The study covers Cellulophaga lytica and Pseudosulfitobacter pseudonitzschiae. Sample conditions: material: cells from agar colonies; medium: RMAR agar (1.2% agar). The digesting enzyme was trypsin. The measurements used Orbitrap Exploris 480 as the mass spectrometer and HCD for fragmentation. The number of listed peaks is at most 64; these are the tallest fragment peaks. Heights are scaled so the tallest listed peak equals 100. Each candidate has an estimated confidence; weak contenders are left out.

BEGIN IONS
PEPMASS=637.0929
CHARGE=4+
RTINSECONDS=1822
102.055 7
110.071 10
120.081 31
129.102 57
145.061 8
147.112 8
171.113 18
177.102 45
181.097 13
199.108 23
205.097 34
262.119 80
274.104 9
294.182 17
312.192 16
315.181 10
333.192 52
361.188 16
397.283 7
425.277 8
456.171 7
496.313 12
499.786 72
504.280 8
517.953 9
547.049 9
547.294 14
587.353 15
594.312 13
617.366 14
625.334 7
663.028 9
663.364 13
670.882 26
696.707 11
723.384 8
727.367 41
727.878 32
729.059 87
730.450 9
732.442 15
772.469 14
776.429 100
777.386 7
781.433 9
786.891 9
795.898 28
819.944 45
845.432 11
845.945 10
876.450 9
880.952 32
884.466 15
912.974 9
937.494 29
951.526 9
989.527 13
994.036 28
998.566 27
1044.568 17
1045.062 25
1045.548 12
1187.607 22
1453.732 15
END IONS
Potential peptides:
* GFGVPTLIAVHPENDPEGKGLAQAK (99%)
Theoretical neutral mass: 2544.3336 Da
Share of listed intensity explained: 68%
Bonds covered: 14 of 24
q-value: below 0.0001
Order not shown by the fragments: G1-F2, P12-D15, P16-E17, G18-K19, G20-A24
Interpreted peaks: 147.112 = y1 | 587.353 = y6 | 294.182 = y6 2+ | 772.469 = y8 | 998.566 = y10 | 499.786 = y10 2+ | 1453.732 = y14 | 727.367 = y14 2+ | 795.898 = y15 2+ | 845.432 = y16 2+ | 880.952 = y17 2+ | 937.494 = y18 2+ | 625.334 = y18 3+ | 994.036 = y19 2+ | 663.028 = y19 3+ | 1044.568 = y20 2+ | 696.707 = y20 3+ | 729.059 = y21 3+ | 205.097 = b2 | 262.119 = b3 | 361.188 = b4 | 129.102 = y1-H2O | 786.891 = y15-H2O 2+ | 177.102 = a2 | 333.192 = a4 | 171.113 = internal AV | 181.097 = internal PT-H2O | 199.108 = internal PT | 312.192 = internal PTL | 397.283 = internal LIAV | 425.277 = internal PTLI | 456.171 = internal PEND | 496.313 = internal PTLIA | 102.055 = immonium E | 110.071 = immonium H | 120.081 = immonium F | 663.364 = y19 3+ iso1 | 1045.062 = y20 2+ iso1
Likely co-fragmented peptide: SGESPNPDRELLIESLR/3 at m/z 638.00, with 145.061 = b2 | 274.104 = b3 | 504.280 = y4 | 617.366 = y5 | 730.450 = y6